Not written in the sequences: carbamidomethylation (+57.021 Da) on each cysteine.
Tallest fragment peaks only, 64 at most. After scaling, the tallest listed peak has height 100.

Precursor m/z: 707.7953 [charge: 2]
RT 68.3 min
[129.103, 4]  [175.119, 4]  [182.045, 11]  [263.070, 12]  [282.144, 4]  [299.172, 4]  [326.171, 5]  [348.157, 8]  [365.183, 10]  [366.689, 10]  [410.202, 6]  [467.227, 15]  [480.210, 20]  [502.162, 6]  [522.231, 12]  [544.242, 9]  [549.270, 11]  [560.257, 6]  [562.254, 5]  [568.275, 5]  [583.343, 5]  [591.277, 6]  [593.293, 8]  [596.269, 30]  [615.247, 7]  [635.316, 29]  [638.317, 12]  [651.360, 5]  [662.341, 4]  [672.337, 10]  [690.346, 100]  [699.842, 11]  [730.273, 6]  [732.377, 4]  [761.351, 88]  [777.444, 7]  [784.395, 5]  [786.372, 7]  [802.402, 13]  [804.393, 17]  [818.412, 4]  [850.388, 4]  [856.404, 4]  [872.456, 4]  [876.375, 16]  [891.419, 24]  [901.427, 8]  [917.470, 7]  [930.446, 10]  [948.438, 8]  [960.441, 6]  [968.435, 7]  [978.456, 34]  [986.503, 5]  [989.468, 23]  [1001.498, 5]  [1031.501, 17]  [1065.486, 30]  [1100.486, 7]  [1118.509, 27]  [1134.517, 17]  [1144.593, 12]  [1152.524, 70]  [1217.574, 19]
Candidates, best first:
  DM[+15.9949]SSSSNPLDW[+31.9898]K, probability 90%
Mass error: +3.0 ppm | Cleavages seen: 9 of 11 | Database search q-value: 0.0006 | Protein match: Pyrophosphate--fructose 6-phosphate 1-phosphotransferase (BN1205_067980, B9Q857) | Position in protein: 505-516 | Organism: Toxoplasma gondii | Neutral mass: 1413.576 Da | Residues the ladder does not order: D1-M2, W11-K12
Fragment matches:
365.18: y2
480.21: y3
593.29: y4
690.35: y5
804.39: y6
891.42: y7
978.46: y8
1065.49: y9
1152.52: y10
263.07: b2
129.10: y1-18
348.16: y2-17
672.34: y5-18
960.44: y8-18
1134.52: y10-18
326.17: internal PLD
544.24: internal PLDW[+31.9898]

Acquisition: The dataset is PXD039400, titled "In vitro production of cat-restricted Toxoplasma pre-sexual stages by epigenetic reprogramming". Species in the dataset: Homo sapiens and Toxoplasma gondii RH. The sample: strain: RH AP2XII-1 mAID / AP2XI-2 mAID; material: infected human foreskin fibroblast cells; genotype: AP2XII-1 and AP2XI-2 conditional double knockdown (auxin-inducible degron); treatment: indole-3-acetic acid (AP2 depletion); time: 48 h; medium: DMEM with 10% fetal bovine serum. Proteolysis was carried out with trypsin. Instrument for these spectra: Q Exactive HF.